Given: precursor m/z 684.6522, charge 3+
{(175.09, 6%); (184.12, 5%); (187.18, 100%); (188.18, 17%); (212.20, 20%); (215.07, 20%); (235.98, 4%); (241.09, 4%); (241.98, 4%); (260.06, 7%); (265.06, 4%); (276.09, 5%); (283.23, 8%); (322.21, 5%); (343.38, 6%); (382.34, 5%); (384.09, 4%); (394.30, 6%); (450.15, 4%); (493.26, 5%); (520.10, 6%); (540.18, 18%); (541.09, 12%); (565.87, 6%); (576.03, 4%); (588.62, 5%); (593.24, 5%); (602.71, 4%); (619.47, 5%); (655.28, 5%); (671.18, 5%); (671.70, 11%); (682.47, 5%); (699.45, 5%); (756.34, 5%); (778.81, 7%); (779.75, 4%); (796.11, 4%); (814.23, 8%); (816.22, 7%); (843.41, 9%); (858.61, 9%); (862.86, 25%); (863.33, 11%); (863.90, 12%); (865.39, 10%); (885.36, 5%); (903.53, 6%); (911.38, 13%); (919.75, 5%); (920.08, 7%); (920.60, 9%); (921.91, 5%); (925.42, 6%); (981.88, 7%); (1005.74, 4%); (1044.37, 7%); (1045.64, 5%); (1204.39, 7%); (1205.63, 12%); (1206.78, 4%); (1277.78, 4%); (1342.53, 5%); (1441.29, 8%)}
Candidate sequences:
#1 TINPAVDHC(cam)C(cam)KTDFAFR 0.99
Modified residues: carbamidomethylation on C9 and carbamidomethylation on C10
Calculated mass: 2050.9353 Da
Mass error: -0.3 ppm
Share of listed intensity explained: 39%
Cleavages seen: 10 of 16
From protein: Afamin (Afm, O89020)
Protein positions: 490-506
Protein's organism: Mus musculus
Residues the ladder does not order: T1-I2, P4-D7, C10-K11, F14-A15
Fragment ions:
187.18 → a2
862.86 → y14 2+
215.07 → b2
540.18 → y4
671.70 → y10 2+
1204.39 → y9
1044.37 → y8
175.09 → y1
655.28 → y5
756.34 → y6
699.45 → b12 2+
322.21 → y2
602.71 → y9 2+

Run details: Species: Mus musculus. Proteolysis was carried out with trypsin. Fragment tolerance: 0.5 m/z.